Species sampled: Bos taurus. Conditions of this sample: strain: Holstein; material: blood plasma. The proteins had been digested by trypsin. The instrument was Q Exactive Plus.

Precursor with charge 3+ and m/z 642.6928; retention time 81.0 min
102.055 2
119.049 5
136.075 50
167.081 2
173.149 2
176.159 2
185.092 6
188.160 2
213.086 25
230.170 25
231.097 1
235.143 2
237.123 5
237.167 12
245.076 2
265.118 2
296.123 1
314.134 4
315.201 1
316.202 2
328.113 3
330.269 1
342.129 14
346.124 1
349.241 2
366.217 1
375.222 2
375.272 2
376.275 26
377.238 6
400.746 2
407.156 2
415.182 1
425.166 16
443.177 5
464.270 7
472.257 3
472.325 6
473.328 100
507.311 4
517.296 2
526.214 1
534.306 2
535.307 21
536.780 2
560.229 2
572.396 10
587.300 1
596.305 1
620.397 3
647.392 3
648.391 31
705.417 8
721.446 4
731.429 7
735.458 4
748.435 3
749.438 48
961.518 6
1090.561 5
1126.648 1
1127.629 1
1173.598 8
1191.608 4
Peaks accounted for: 376.275 y1 | 473.328 y2 | 237.167 y2²⁺ | 572.396 y3 | 735.458 y4 | 377.238 b1 | 464.270 b2 | 535.307 b3 | 648.391 b4 | 749.438 b5 | 961.518 b7 | 1090.561 b8 | 1191.608 b9 | 517.296 b3-H2O | 731.429 b5-H2O | 1173.598 b9-H2O | 349.241 a1 | 507.311 a3 | 620.397 a4 | 721.446 a5 | 185.092 internal PD-CO | 213.086 internal PD | 231.097 internal ET | 237.123 internal TY-CO | 245.076 internal DE | 265.118 internal TY | 296.123 internal TPD-H2O | 314.134 internal TPD | 328.113 internal DET-H2O | 342.129 internal PDE | 346.124 internal DET | 443.177 internal TPDE | 102.055 Imm-E | 136.075 Imm-Y | 230.170 intact tag
Possible peptides:
1. (tmt)-FSALTPDETYVPK(tmt) (prob. 0.99)
Mods: a TMT 6/10/11-plex tag on the N-terminus and a TMT 6/10/11-plex tag on K13
Formula: C84[13C]8H142N16[15N]2O26
Backbone bonds with an ion: 11 of 12
Measured neutral mass: 1925.057 Da
Cleavage: one end was not made by the enzyme
Order taken from the database: P6-D7